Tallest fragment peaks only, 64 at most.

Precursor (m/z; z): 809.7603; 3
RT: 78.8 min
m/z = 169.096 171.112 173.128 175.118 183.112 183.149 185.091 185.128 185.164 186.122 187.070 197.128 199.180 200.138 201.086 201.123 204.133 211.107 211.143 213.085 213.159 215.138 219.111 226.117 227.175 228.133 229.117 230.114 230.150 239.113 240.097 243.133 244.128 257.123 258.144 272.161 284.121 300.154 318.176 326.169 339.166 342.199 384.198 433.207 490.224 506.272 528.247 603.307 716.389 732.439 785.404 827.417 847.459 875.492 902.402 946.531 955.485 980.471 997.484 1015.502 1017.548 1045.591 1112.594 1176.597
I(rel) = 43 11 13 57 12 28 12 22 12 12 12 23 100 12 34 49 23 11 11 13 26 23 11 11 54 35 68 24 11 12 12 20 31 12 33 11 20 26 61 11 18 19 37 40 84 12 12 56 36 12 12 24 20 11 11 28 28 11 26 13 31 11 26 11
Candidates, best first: no confident match
Observed mass: 2426.259 Da

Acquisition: This one is from Phaeodactylum tricornutum. The sample: material: cells. Protease used: trypsin. The peptides were measured on Q Exactive Plus.